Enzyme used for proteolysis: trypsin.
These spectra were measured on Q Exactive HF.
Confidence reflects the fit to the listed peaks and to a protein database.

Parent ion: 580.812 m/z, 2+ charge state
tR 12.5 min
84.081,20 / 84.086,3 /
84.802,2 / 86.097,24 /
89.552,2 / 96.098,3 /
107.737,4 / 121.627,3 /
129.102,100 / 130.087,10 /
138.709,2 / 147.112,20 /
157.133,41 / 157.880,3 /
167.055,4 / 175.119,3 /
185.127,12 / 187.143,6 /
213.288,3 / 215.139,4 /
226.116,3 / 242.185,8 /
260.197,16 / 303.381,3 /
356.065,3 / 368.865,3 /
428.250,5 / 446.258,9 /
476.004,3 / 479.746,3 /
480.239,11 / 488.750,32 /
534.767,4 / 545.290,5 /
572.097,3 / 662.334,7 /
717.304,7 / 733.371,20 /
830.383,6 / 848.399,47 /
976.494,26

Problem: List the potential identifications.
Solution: ALKDASEGELK 99%

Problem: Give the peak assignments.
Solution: y1-H2O+ at 129.102; y8+ at 848.399; a2+ at 157.133; y9++ at 488.750; y9+ at 976.494; L/I immonium at 86.097; y7+ at 733.371; y1+ at 147.112; K-NH3 immonium at 84.081; y2+ at 260.197; b2+ at 185.127; y9-NH3++ at 480.239; y1-NH3+ at 130.087; y4+ at 446.258; y2-H2O+ at 242.185; y6+ at 662.334; y8-H2O+ at 830.383; b4+ at 428.250; y10++ at 545.290; y9-H2O++ at 479.746

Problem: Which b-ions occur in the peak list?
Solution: b2 and b4.

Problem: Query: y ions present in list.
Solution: y1, y2, y4, y6, y7, y8, y9 and y10.